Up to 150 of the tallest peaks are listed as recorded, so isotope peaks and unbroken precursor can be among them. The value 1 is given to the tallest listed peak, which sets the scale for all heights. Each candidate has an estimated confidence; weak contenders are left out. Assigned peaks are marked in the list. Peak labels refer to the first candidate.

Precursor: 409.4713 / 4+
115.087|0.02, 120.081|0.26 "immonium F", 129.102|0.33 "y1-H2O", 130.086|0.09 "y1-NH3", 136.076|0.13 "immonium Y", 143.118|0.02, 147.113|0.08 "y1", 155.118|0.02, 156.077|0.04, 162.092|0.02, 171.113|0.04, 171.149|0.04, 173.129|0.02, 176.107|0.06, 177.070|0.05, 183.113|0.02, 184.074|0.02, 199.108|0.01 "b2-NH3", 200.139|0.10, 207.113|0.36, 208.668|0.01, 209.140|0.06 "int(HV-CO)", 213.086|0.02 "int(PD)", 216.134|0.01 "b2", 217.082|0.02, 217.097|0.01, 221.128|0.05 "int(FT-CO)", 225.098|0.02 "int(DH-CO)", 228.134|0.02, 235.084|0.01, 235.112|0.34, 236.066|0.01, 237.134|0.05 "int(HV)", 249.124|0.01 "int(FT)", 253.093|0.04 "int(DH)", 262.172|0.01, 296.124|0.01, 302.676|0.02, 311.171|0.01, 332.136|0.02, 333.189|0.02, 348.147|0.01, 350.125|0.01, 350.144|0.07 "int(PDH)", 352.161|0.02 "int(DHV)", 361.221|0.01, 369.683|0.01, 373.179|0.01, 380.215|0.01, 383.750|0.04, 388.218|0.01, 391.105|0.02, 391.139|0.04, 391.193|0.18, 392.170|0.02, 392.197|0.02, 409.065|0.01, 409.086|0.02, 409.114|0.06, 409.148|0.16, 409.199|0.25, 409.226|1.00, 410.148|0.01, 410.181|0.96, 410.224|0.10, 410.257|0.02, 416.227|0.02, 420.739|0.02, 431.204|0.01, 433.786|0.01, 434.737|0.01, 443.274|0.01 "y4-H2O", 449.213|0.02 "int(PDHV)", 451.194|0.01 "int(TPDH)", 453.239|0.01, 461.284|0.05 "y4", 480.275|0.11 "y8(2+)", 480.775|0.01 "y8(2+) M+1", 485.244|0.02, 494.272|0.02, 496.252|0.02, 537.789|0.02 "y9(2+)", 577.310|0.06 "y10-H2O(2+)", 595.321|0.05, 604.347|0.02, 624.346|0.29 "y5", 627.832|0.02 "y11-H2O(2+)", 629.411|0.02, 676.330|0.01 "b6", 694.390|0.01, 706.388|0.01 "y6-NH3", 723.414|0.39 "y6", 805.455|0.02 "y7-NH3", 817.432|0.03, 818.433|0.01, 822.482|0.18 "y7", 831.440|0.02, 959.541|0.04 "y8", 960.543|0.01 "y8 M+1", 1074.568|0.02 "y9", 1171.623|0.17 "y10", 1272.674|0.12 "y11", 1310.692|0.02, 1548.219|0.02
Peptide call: KSFTPDHVVYARSK, almost certain, 99%
Modifications: none | Chemical formula: C74H115N21O21 | Theoretical neutral mass: 1633.8576 Da | Precursor error: -0.9 ppm | Explained intensity: 38% | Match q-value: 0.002 | Taxon: Homo sapiens | Precursor neutral mass: 1633.856 Da

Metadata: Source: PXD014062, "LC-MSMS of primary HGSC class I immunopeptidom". The sample was obtained from Homo sapiens. Experimental condition: material: ovarian tumor tissue; clinical group: high-grade serous ovarian carcinoma; extract: MHC class I immunoprecipitated peptides (W6/32). Data were acquired on peptides that had not been treated with a protease. The instrument used was Q Exactive HF.